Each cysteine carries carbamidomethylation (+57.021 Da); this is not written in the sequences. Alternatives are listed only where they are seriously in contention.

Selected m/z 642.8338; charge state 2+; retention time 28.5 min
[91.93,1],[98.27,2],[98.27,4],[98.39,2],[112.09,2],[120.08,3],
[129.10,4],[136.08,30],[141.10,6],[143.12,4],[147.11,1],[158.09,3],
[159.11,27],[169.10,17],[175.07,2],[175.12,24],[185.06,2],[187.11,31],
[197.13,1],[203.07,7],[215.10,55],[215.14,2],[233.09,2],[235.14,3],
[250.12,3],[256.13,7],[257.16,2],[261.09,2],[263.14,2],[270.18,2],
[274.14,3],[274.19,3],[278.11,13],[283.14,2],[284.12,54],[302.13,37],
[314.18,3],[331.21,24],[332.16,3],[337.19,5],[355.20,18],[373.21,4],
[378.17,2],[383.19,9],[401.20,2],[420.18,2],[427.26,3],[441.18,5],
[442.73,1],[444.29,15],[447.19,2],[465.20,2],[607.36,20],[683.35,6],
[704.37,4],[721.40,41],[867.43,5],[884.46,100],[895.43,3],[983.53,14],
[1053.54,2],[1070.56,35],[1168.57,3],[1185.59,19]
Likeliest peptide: VDSVYNYLGVR (very high)
Modified residues: none; Chemical formula: C58H89N15O18; Monoisotopic mass: 1283.6510 Da; Share of listed intensity explained: 82%; Bonds covered: 10 of 10; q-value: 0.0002; Protein's organism: Acetivibrio thermocellus; Neutral mass: 1283.653 Da
Fragment matches:
[91.93,1] = ?,[98.27,2] = ?,[98.27,4] = ?,[98.39,2] = ?,[112.09,2] = Imm-R-NH3,[120.08,3] = ?,
[129.10,4] = ?,[136.08,30] = Imm-Y,[141.10,6] = ?,[143.12,4] = ?,[147.11,1] = ?,[158.09,3] = y(1)-NH3,
[159.11,27] = ?,[169.10,17] = ?,[175.07,2] = internal DS-CO,[175.12,24] = y(1),[185.06,2] = internal DS-H2O,[187.11,31] = a(2),
[197.13,1] = ?,[203.07,7] = internal DS,[215.10,55] = b(2),[215.14,2] = ?,[233.09,2] = ?,[235.14,3] = internal VY-CO,
[250.12,3] = internal YN-CO,[256.13,7] = ?,[257.16,2] = y(2)-NH3,[261.09,2] = ?,[263.14,2] = internal VY,[270.18,2] = internal LGV,
[274.14,3] = a(3),[274.19,3] = y(2),[278.11,13] = internal YN,[283.14,2] = ?,[284.12,54] = b(3)-H2O,[302.13,37] = b(3),
[314.18,3] = y(3)-NH3,[331.21,24] = y(3),[332.16,3] = ?,[337.19,5] = ?,[355.20,18] = ?,[373.21,4] = a(4),
[378.17,2] = ?,[383.19,9] = b(4)-H2O,[401.20,2] = b(4),[420.18,2] = ?,[427.26,3] = y(4)-NH3,[441.18,5] = internal YNY,
[442.73,1] = y(7)++,[444.29,15] = y(4),[447.19,2] = ?,[465.20,2] = internal DSVY,[607.36,20] = y(5),[683.35,6] = ?,
[704.37,4] = y(6)-NH3,[721.40,41] = y(6),[867.43,5] = y(7)-NH3,[884.46,100] = y(7),[895.43,3] = ?,[983.53,14] = y(8),
[1053.54,2] = y(9)-NH3,[1070.56,35] = y(9),[1168.57,3] = y(10)-NH3,[1185.59,19] = y(10)

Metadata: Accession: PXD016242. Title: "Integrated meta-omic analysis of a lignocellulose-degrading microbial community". The proteins underwent trypsin digestion. Fragmentation was carried out by HCD, with Q Exactive as the instrument.